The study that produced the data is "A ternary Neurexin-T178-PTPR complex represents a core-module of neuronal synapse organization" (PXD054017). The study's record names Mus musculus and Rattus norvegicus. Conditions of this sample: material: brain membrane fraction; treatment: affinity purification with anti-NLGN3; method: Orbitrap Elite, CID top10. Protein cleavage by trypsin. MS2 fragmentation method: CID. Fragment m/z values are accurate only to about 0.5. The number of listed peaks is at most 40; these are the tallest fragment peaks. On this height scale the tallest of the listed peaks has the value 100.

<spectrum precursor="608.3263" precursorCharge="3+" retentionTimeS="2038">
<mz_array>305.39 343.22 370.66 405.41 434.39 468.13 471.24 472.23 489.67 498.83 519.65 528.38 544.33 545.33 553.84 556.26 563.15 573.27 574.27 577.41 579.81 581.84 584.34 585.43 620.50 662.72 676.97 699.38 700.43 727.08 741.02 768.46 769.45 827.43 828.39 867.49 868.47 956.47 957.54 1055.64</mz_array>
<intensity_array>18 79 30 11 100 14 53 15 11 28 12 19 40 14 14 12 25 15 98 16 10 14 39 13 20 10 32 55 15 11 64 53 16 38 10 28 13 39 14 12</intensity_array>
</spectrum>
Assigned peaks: 343.22 (y(3)) | 471.24 (y(4)) | 584.34 (y(5)) | 699.38 (y(6)) | 827.43 (y(7)) | 956.47 (y(8)) | 1055.64 (y(9)) | 528.38 (y(9)²⁺) | 768.46 (b(7)) | 867.49 (b(8)) | 434.39 (b(8)²⁺) | 498.83 (b(9)²⁺) | 563.15 (b(10)²⁺) | 620.50 (b(11)²⁺) | 676.97 (b(12)²⁺) | 741.02 (b(13)²⁺) | 553.84 (b(10)-H2O²⁺) | 472.23 (y(4) isotope) | 585.43 (y(5) isotope) | 700.43 (y(6) isotope) | 769.45 (b(7) isotope) | 828.39 (y(7) isotope) | 868.47 (b(8) isotope) | 957.54 (y(8) isotope)
Leading candidate: [Gln->pyro-Glu]-QKSAKELVEQDIQPAR
Estimated confidence: 0.90
PTMs: cyclisation to pyroglutamate on the N-terminus
Precursor error: -0.8 ppm
Share of listed intensity explained: 70%
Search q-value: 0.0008
Precursor neutral mass: 1821.957 Da
Residues whose order the peaks leave open: Q1-L7, P14-R16